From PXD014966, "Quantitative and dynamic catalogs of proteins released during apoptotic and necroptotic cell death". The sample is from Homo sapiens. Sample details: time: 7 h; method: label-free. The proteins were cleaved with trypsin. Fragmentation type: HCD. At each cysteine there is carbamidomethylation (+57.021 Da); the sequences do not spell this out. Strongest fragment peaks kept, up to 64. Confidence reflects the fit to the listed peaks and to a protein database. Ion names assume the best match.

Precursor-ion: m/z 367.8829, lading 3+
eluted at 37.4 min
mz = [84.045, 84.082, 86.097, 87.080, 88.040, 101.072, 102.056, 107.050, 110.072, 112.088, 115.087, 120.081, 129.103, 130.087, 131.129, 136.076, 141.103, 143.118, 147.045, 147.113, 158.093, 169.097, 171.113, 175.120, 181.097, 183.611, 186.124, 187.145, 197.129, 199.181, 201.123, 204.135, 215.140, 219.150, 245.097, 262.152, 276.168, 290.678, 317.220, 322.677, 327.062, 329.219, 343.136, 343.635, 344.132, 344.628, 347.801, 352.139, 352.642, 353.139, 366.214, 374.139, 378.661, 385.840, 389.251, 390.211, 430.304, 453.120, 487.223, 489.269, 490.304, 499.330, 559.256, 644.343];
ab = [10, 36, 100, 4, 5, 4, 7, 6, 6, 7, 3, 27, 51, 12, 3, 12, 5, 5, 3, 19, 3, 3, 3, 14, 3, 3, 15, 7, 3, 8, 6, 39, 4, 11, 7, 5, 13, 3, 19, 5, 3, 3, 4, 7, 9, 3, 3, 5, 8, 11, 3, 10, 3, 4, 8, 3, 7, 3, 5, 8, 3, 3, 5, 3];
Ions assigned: 147.113 is y1, 204.135 is y2, 317.220 is y3, 430.304 is y4, 186.124 is b2, 559.256 is b5, 129.103 is y1-H2O, 130.087 is y1-NH3, 169.097 is b2-NH3, 366.214 is b4-CH4SO, 374.139 is int PM[Oxidation]E, 487.223 is int PM[Oxidation]EL, 84.045 is imm(E-H2O), 84.082 is imm(K-NH3), 86.097 is imm(L/I), 102.056 is imm(E)
Peptide: GKPM[Oxidation]ELIIGK
Probability: 99%
Mods: oxidation on M4
Calculated monoisotopic mass: 1100.6264 Da
Precursor error: +0.5 ppm
Bond coverage: 6 of 9
Source protein: AH receptor-interacting protein (AIP, O00170)
Position in protein: 57-66
Organism: Homo sapiens
Precursor neutral mass: 1100.627 Da
Order taken from the database: G1-K2, P3-E5
Another precursor seems to contribute: KVTLGDTLTR (3+), giving 175.120 is y1, 276.168 is y2, 329.219 is b3, 389.251 is y3, 490.304 is y4, 499.330 is b5